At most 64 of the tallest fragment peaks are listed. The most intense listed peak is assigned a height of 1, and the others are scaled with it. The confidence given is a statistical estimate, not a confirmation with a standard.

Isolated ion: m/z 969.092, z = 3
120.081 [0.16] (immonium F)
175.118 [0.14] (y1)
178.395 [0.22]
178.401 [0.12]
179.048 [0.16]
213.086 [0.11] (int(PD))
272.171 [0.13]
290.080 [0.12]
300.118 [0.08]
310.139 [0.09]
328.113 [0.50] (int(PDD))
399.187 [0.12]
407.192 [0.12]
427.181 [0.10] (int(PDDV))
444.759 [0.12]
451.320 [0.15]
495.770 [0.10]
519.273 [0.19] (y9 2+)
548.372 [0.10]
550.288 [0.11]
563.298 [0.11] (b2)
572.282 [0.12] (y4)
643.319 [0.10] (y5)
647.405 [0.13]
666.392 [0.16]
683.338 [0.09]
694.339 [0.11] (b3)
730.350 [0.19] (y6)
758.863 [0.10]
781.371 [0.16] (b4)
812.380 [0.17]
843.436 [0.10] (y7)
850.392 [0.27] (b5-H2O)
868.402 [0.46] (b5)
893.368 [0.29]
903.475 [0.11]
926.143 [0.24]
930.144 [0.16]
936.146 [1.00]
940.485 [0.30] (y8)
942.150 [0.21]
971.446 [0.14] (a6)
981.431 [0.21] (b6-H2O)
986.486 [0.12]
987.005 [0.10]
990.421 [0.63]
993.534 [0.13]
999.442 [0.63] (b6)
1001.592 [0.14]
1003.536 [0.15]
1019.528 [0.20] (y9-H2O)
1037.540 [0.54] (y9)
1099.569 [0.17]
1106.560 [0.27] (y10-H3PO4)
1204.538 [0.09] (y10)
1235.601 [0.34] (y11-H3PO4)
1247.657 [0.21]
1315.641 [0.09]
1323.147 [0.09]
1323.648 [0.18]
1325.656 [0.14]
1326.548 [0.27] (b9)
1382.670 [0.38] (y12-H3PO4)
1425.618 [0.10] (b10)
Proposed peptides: {"[TMTpro]-EEMSSMPDDVFES[Phospho]PPLSASYFR": "99%"}
Backbone bonds with an ion: 15 of 21
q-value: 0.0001
Organism: Homo sapiens
Precursor neutral mass: 2904.254 Da

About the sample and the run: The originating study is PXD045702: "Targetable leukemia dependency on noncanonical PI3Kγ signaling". organism=Homo sapiens. Sample conditions: extract: phosphopeptide enrichment (Fe-NTA). Enzyme used for proteolysis: trypsin. Fragmentation: HCD; instrument: Orbitrap Fusion Lumos.